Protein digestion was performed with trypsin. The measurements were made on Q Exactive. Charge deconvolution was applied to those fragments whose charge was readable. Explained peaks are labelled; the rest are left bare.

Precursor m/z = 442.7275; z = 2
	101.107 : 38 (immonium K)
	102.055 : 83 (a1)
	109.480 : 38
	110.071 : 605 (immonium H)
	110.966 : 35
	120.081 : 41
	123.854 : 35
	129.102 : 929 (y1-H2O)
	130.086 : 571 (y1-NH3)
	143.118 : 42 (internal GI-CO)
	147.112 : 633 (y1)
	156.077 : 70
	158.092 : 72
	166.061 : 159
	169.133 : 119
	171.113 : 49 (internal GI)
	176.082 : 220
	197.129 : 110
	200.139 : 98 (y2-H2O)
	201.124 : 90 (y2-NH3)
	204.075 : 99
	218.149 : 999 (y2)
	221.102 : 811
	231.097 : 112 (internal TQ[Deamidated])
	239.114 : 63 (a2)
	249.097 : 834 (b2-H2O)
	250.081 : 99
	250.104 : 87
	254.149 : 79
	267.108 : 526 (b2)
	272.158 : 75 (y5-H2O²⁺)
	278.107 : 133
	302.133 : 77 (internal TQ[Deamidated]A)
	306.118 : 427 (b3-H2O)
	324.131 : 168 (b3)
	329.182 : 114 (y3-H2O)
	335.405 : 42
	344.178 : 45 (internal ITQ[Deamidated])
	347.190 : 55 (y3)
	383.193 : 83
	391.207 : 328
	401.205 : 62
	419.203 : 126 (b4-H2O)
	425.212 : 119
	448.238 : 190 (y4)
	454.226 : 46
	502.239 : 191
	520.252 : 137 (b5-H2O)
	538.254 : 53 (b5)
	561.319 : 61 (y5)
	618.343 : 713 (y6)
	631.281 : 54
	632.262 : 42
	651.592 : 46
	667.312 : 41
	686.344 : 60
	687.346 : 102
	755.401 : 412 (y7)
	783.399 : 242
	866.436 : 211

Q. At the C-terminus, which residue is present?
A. Lysine (K)

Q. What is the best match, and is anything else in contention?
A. EHGITQ[Deamidated]AK (99%)

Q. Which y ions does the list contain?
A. y1, y2, y3, y4, y5, y6 and y7.